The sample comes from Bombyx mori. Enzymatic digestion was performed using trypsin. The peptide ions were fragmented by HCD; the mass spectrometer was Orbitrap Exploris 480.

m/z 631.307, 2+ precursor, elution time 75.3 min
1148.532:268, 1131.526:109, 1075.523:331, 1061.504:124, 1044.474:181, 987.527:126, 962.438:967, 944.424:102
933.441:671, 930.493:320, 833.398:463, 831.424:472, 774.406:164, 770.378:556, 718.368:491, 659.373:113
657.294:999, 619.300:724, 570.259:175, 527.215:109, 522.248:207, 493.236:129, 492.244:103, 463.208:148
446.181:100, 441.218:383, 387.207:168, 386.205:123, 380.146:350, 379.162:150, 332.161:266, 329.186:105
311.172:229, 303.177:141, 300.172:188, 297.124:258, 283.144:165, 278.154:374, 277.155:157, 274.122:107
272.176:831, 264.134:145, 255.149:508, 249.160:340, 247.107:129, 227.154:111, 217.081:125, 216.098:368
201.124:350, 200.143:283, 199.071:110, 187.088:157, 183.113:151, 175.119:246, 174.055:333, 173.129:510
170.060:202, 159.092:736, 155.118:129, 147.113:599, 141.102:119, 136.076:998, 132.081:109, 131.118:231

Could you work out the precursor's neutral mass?
1260.599 Da [(m/z − 1.00728) × 2].

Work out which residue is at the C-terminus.
That is arginine (R).

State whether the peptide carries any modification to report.
Yes, specifically carbamidomethylation on C8.

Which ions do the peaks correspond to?
imm. W 159.092, y1 175.119, a2 272.176, b2 300.172, y3 303.177, y4-NH3 446.181, y4 463.208, y6 619.300, y7 718.368, y8 833.398, y9-H2O 944.424, y9 962.438, y10 1075.523

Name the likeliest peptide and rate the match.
{"WLEDVGVC[+57.0215]GAR": "very strong"}